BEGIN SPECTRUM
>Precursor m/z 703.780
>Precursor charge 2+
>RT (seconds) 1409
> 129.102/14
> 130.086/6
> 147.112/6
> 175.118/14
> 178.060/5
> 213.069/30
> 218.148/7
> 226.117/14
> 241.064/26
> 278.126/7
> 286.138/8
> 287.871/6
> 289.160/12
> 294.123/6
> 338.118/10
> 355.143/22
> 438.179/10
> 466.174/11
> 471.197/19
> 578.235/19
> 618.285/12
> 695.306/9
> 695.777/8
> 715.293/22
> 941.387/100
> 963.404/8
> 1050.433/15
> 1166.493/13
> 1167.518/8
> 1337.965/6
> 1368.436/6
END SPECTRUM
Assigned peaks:
- 175.12: y1
- 289.16: y3
- 578.24: y5
- 715.29: y6
- 941.39: y8
- 471.20: y8²⁺
- 1166.49: y10
- 241.06: b2
- 338.12: b3
- 466.17: b4
- 213.07: a2
- 438.18: a4
- 226.12: internal PQ
Leading candidate: C(pyrocam)PPQPEHC(cam)EGGR
Est. probability: 75%
Also possible: anything else, 25%
Observed mass: 1405.545 Da

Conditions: Material from Homo sapiens was analysed. Label-free quantitative proteomics of organelle (mitochondria)-enriched fractions of retinal pigment epithelium from human donor eyes, comparing donors without AMD (Minnesota Grading System stage 1) with donors with early AMD (stage 2). The aim is to find dysregulation of the RPE mitochondrial proteome during the transition from healthy aging to early AMD. Experimental condition: material: retinal pigment epithelium, organelle-enriched fraction; clinical group: no AMD (Minnesota Grading System stage 1). The peptides result from digestion with trypsin. Tandem mass spectra were obtained on Orbitrap Fusion Lumos.